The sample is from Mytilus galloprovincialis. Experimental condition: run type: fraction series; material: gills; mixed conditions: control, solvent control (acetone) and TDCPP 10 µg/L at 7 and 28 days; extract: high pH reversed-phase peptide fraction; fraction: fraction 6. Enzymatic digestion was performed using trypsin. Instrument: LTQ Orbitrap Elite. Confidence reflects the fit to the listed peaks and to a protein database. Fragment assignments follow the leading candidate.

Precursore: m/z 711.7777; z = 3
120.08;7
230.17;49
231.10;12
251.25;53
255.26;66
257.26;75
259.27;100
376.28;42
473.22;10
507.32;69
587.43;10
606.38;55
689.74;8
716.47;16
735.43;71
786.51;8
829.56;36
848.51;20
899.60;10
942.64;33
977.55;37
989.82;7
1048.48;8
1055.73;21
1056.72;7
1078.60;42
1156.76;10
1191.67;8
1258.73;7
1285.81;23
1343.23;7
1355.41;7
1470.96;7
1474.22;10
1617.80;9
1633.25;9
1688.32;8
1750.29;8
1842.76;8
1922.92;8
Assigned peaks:
- 376.28: y1+ +K[TMT6plex]
- 507.32: y2+ +M
- 606.38: y3+ +V
- 735.43: y4+ +E
- 848.51: y5+ +I
- 977.55: y6+ +E
- 1078.60: y7+ +T
- 1191.67: y8+ +I
- 587.43: b1+ +[TMT6plex]-K[TMT6plex]
- 716.47: b2+ +E
- 829.56: b3+ +L
- 942.64: b4+ +L
- 1055.73: b5+ +I
- 1156.76: b6+ +T
- 1285.81: b7+ +E
- 231.10: internal-TE
- 473.22: internal-TEIE
- 230.17: intact tag
Peptide matches:
1. [TMT6plex]-K[TMT6plex]ELLITEIEVMK[TMT6plex] | 99%
Modifications: a TMT 6/10/11-plex tag on the N-terminus, a TMT 6/10/11-plex tag on K1 and a TMT 6/10/11-plex tag on K12 | Intensity explained: 56% | Protein match: non-specific serine/threonine protein kinase (MGAL_10B094102, A0A8B6HFZ0) | Residues the ladder does not order: none